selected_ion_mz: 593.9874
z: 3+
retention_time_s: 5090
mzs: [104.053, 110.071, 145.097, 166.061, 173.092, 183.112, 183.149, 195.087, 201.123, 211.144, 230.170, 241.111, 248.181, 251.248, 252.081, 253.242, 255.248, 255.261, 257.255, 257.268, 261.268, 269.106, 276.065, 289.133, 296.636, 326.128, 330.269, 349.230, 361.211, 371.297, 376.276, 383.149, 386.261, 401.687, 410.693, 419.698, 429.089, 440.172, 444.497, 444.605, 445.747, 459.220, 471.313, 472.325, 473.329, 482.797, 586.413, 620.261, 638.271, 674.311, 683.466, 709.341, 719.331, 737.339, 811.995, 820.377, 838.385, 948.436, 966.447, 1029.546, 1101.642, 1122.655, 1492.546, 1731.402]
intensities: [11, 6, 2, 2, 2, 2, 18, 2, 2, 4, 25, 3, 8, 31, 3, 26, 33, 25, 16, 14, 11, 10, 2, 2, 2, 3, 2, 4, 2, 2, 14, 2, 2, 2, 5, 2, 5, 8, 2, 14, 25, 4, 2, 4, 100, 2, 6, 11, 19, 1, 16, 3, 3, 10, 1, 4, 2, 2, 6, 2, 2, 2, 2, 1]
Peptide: MHGGGPTVTAGMPLPK[TMT6plex] (0.99)
Modified residues: a TMT 6/10/11-plex tag on K16
Formula: C75[13C]4H131N20[15N]O21S2
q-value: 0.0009
Residues the ladder does not order: M1-H2, P6-T7, A10-G11
Explained peaks:
104.053 imm M
110.071 imm H
145.097 internal-TA-CO
173.092 internal-TA
183.112 internal-TV-H2O
183.149 internal-PL-CO
195.087 internal-HG
201.123 internal-TV
211.144 internal-PL
230.170 intact tag
241.111 a2
269.106 b2
326.128 b3
376.276 y1
383.149 b4
410.693 b9-H2O++
419.698 b9++
440.172 b5
473.329 y2
586.413 y3
620.261 b7-H2O
638.271 b7
683.466 y4
709.341 a8
719.331 b8-H2O
737.339 b8
820.377 b9-H2O
838.385 b9
948.436 b11-H2O
966.447 b11

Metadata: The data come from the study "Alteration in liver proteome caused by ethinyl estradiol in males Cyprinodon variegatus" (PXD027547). Sampled organism(s): Cyprinodon variegatus. The study asks how the synthetic estrogen ethinyl estradiol changes the liver proteome of adult male sheepshead minnow. Fish were exposed to 100 ng/L ethinyl estradiol or a DMSO solvent control for 7 days. Five pools per treatment, each of three fish, were labelled in one TMT10-plex set and split into 8 fractions. Sample details: run type: fraction series; material: liver; sex: male; TMT mix: 5 ethinyl estradiol 100 ng/L pools and 5 solvent control (DMSO) pools; time: 7 days exposure. Digestion of the proteins employed trypsin. Source instrument: LTQ Orbitrap Elite.